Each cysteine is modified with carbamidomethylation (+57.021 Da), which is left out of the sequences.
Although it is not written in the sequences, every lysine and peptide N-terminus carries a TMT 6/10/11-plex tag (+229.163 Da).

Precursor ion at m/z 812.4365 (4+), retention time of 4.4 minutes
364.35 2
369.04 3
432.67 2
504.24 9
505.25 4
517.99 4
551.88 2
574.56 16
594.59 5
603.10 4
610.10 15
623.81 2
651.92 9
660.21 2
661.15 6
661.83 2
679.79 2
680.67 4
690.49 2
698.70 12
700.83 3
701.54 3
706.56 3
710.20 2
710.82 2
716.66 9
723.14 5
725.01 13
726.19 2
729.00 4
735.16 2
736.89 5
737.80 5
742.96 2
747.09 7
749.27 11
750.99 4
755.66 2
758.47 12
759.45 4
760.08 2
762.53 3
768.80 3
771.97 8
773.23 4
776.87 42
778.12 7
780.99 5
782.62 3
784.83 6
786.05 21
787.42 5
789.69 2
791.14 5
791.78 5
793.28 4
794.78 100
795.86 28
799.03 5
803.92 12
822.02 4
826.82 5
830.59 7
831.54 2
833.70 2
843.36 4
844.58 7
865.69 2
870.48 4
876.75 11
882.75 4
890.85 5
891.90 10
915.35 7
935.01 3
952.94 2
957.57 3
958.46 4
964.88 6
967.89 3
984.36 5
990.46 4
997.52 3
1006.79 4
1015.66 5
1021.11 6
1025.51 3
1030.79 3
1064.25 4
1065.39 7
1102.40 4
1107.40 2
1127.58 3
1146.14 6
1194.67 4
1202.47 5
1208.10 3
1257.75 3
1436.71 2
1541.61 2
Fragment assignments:
504.24	y4
716.66	y6 +LV
844.58	y7 +Q
957.57	y8 +L
574.56	b9(2+)
610.10	b10(2+) +A
891.90	b15(2+)
Shortlist:
  VVHAVEVALATFN(deam)AESNGSYLQLVEISR: low, 45%
  VVHAVEVALATFNAESN(deam)GSYLQLVEISR: low, 45%
Source protein: Alpha-2-HS-glycoprotein (AHSG, P12763) | Residues: 160-187 | Neutral mass: 3245.717 Da

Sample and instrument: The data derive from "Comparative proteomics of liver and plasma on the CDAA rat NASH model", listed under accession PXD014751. This sample is of Rattus norvegicus origin. Liver homogenised, or plasma depleted of six abundant proteins; SDS denaturation, TCEP/iodoacetamide, acetone precipitation, trypsin/LysC digest, TMT labelling, high-pH reversed-phase fractionation into 8 fractions; nanoLC C18 75 cm, Orbitrap Fusion Lumos SPS-MS3. The sample: strain: Han Wistar (RjHan:WI); time: 12 weeks on diet; diet: CDAA and CSAA animals mixed in one TMT plex. The peptides result from digestion with trypsin. Peptides were fragmented with CID and the spectra were recorded on Orbitrap Fusion Lumos. Low-resolution MS/MS; allow 0.5 m/z on fragment masses.